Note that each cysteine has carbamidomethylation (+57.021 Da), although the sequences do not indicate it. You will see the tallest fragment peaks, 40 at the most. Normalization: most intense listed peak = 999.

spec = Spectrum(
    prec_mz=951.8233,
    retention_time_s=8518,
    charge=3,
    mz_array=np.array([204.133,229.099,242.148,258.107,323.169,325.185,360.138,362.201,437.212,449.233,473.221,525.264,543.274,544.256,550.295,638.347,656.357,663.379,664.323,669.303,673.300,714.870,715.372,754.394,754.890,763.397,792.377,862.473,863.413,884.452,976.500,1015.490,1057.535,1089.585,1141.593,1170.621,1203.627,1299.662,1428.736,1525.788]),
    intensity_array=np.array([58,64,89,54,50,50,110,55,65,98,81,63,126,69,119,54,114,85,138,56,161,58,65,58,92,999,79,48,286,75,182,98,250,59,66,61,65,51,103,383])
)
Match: IQETALPMMLAEPPQNLIAQSQSGTGK, secure
Chemical formula: C122H205N33O41S2
Calculated mass: 2852.4412 Da
Precursor mass error: +2.4 ppm
Matched intensity: 88%
Bonds covered: 16 of 26
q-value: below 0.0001
Protein's organism: Sparus aurata
Measured neutral mass: 2852.448 Da
Ion assignments: {"204.133": "y2", "229.099": "internal-PM", "242.148": "b2", "258.107": "internal-QE", "323.169": "internal-PPQ", "360.138": "internal-PMM", "362.201": "y4", "437.212": "internal-PPQN", "449.233": "y5", "473.221": "internal-LPMM", "525.264": "b5-H2O", "543.274": "b5", "544.256": "internal-PMMLA", "550.295": "internal-PPQNL", "638.347": "b6-H2O", "656.357": "b6", "663.379": "internal-PPQNLI", "664.323": "y7", "673.300": "internal-PMMLAE", "714.870": "y14 2+", "715.372": "y14 2+ isotope", "754.394": "y15-H2O 2+", "754.890": "y15-NH3 2+", "763.397": "y15 2+", "792.377": "y8", "863.413": "y9", "884.452": "b8", "976.500": "y10", "1015.490": "b9", "1089.585": "y11", "1203.627": "y12", "1428.736": "y14", "1525.788": "y15"}

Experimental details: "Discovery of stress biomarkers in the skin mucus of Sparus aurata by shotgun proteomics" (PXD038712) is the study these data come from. The origin of the sample is Sparus aurata. Skin mucus diluted, solubilised with DTT/EDTA buffer, cleaned up with a 2D clean-up kit, SP3 preparation, trypsin/LysC digestion; nanoLC C18 (50 cm) on Q Exactive, positive DDA top-10 HCD. Sample conditions: material: skin mucus; treatment: hypoxia. Protein digestion was performed with trypsin. Instrument: Q Exactive.